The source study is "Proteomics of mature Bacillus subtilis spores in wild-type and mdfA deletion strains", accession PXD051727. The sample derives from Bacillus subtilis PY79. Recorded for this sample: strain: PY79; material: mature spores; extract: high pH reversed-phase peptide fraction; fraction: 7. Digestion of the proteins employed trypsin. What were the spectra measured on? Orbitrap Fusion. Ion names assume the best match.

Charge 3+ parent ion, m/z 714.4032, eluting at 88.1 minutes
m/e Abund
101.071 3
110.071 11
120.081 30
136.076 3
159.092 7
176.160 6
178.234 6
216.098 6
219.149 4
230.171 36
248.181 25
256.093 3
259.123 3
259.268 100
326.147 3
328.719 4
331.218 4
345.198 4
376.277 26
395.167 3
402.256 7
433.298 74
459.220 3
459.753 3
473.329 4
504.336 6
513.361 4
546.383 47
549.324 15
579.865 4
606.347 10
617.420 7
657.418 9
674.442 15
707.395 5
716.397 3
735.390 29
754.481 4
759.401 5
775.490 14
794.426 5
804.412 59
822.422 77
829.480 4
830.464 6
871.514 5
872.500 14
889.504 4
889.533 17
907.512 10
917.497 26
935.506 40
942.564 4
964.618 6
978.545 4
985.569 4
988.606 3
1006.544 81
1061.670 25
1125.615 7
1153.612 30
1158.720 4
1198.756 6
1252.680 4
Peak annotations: imm. Q (101.071), imm. F (120.081), int(NT) (216.098), whole tag (230.171), b1 (331.218), y1 (376.277), b2 (402.256), y2 (433.298), y3 (546.383), b3 (549.324), b4 (606.347), y4-NH3 (657.418), y4 (674.442), a5 (707.395), b5 (735.390), y5 (775.490), a6 (794.426), b6-H2O (804.412), b6 (822.422), y6-NH3 (872.500), y6 (889.533), a7 (907.512), b7-H2O (917.497), b7 (935.506), a8 (978.545), y7 (988.606), b8 (1006.544), a9 (1125.615), b9 (1153.612), b10 (1252.680)
Leading candidate: (+229.16)-TAFGESLAFVNTQLGK(+229.16) (prob. 99%)
Calculated monoisotopic mass: 2140.1934 Da
Precursor mass error: -2.6 ppm
Backbone bonds with an ion: 15 of 15
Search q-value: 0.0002
From protein: 1-pyrroline-5-carboxylate dehydrogenase (rocA, P39634)
Protein's organism: Bacillus subtilis
Observed mass: 2140.188 Da
Order not shown by the fragments: none